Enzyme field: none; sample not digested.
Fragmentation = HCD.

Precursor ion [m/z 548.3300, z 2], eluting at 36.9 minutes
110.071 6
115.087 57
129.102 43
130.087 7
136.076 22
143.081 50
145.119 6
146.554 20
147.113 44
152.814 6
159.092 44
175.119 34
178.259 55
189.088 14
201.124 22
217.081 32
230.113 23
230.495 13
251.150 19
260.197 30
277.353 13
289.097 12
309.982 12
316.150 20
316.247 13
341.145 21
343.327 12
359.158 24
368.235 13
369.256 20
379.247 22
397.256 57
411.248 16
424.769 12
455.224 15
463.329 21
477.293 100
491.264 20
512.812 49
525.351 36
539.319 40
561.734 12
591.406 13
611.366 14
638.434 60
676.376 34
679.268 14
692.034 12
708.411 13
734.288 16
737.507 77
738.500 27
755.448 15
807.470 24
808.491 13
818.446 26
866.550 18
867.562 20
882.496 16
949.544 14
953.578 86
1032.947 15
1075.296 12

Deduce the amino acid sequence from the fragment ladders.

The neutral mass of the precursor (m/z 548.3300, 2+) is 1094.645 Da.

y-ion series, C-terminus onward, starting at 19.018 (water plus a proton):
y1 147.113: +128.095 = K
y2 260.197: +113.084 = L/I
y3 397.256: +137.059 = H
y4 525.351: +128.095 = K
y5 638.434: +113.083 = L/I
y6 737.507: +99.073 = V
y7 866.550: +129.043 = E
y8 953.578: +87.028 = S
From the last y ion to the whole peptide (MH+): 142.07 = possibly A + A

Series: b; read from: N-terminus; start: a proton (1.007):
b2 143.081: +142.074 = possibly A + A
b3 230.113: +87.032 = S
b4 359.158: +129.045 = E
b ion 949.544: +590.386 = an open gap
How far from the last b ion to MH+ minus water? 128.10 = K

Sequence with mass gaps: (142.074 Da)SEVLKHLK. L is written for L/I.

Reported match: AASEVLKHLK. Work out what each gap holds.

AA accounts for the 142.074 gap (calc. 142.074).
Calculated mass 1094.645 Da; observed 1094.645 Da.

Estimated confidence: 0.99
Fragment assignments: imm H 110.071, a2 115.087, y1-H2O 129.102, y1-NH3 130.087, b2 143.081, y1 147.113, int SE-CO 189.088, int SE 217.081, b3 230.113, int HL 251.150, y2 260.197, int SEV 316.150, b4-H2O 341.145, b4 359.158, y6++ 369.256, y3-H2O 379.247, y3 397.256, y7-H2O++ 424.769, y8++ 477.293, y9++ 512.812, y4 525.351, y5 638.434, y6 737.507, b8-H2O 818.446, y7 866.550, b9 949.544, y8 953.578